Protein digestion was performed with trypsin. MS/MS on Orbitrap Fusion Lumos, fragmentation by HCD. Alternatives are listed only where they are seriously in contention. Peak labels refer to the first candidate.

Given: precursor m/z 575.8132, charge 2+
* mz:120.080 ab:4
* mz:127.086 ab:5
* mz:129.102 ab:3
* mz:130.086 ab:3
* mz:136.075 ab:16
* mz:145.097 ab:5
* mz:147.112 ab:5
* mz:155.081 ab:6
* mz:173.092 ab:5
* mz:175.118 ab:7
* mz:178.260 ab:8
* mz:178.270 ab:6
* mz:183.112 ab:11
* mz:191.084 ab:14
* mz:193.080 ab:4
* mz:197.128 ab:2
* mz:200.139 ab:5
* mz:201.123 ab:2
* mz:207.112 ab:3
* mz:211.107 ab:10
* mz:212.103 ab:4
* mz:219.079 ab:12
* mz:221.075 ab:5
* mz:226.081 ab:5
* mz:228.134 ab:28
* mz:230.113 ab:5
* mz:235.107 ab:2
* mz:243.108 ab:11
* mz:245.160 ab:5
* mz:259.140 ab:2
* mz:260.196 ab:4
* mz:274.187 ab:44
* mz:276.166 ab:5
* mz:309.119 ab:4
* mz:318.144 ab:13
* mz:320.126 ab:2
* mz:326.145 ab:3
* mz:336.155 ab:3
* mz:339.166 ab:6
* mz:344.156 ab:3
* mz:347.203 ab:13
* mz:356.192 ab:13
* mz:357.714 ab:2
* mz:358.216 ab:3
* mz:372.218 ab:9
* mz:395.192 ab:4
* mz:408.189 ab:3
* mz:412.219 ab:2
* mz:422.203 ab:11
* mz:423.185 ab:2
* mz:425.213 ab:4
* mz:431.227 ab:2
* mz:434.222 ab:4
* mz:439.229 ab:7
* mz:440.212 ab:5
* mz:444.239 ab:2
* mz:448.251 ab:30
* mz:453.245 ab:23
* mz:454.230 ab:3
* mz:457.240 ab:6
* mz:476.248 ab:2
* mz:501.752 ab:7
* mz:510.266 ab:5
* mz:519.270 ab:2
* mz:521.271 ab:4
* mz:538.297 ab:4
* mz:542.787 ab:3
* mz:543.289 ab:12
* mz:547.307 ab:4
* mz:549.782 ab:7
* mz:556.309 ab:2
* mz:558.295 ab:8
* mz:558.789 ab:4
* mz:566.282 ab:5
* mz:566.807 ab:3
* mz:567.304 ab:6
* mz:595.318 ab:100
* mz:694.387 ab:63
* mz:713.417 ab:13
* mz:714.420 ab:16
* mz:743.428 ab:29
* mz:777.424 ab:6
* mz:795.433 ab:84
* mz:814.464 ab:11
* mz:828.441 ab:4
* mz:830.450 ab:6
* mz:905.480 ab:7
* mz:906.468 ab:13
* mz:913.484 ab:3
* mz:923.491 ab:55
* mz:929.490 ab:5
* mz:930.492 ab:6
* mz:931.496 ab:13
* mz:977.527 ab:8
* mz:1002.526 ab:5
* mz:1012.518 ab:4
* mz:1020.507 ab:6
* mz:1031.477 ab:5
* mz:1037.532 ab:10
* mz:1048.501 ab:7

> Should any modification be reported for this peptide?
No, none to report.

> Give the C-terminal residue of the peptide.
Arginine (R)

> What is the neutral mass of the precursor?
Computed: 1149.612 Da. Method: (m/z − 1.00728) × 2.

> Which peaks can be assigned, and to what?
175.118,y1
276.166,y2
347.203,y3
448.251,y4
595.318,y5
694.387,y6
795.433,y7
923.491,y8
1037.532,y9
519.270,y9^2
228.134,b2
356.192,b3
457.240,b4
556.309,b5
259.140,y2-NH3
431.227,y4-NH3
777.424,y7-H2O
905.480,y8-H2O
906.468,y8-NH3
453.245,y8-H2O^2
1020.507,y9-NH3
510.266,y9-H2O^2
211.107,b2-NH3
339.166,b3-NH3
439.229,b4-H2O
440.212,b4-NH3
538.297,b5-H2O
200.139,a2
566.807,p-H2O^2
567.304,p-NH3^2
145.097,internal TA-CO
155.081,internal TA-H2O
173.092,internal TA
183.112,internal TV-H2O
201.123,internal TV
212.103,internal QT-H2O
230.113,internal QT
243.108,internal NQ
326.145,internal NQT-H2O
344.156,internal NQT
476.248,internal QTVF
120.080,Imm-F

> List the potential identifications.
- LNQTVFTATR (confidence 99%)

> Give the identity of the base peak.
The peak at m/z 595.318 is the ion y5, which here means the last 5 residues (FTATR), charge 1+.

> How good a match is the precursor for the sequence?
Calc. m/z 575.8144, error -2.1 ppm.

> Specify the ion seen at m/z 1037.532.
Ion: y9. m/z: 1037.532. Corresponds to the last 9 residues (NQTVFTATR), charge 1+.

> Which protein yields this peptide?
Cytochrome c oxidase subunit 2 (MT-CO2, P68297, Papio anubis), residues 179 to 188; the same sequence is also encoded elsewhere (other genes: 2).